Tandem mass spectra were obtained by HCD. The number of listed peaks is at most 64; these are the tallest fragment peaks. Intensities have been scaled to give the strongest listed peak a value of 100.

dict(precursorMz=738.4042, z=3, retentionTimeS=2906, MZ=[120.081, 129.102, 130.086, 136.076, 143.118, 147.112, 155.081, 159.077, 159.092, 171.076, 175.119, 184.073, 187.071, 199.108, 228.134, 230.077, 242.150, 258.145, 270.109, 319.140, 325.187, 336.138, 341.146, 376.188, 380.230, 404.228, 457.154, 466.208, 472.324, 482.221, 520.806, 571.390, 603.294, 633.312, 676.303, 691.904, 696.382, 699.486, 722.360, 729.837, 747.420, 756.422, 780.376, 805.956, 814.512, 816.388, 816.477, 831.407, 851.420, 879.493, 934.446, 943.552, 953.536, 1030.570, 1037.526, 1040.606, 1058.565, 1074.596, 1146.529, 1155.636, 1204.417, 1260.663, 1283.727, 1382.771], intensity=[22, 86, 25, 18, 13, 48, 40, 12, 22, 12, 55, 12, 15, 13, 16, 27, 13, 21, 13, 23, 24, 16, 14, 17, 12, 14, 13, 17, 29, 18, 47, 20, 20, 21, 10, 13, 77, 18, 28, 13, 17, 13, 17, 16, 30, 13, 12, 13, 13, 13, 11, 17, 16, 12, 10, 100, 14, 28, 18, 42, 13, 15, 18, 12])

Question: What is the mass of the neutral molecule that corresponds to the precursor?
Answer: The value is 2212.191 Da, the product of (m/z − 1.00728) and 3.

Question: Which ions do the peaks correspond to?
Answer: 175.119 = y1+, 472.324 = y4+, 571.390 = y5+, 699.486 = y6+, 814.512 = y7+, 943.552 = y8+, 1040.606 = y9+, 520.806 = y9++, 1155.636 = y10+, 1283.727 = y11+, 691.904 = y12++, 756.422 = y13++, 805.956 = y14++, 879.493 = y15++, 155.081 = b2+, 325.187 = b4+, 603.294 = b6+, 831.407 = b8+, 1058.565 = b10+, 747.420 = y13-H2O++, 1030.570 = a10+, 228.134 = int(GLG), 336.138 = int(GMF), 376.188 = int(FVE), 457.154 = int(DPED), 120.081 = imm. F

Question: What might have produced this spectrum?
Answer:
1. PGLGMFVEVKDPEDKVILAR - 99%

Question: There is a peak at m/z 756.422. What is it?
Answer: Identity of m/z 756.422: y13++ - the last 13 residues (EVKDPEDKVILAR), charge 2+.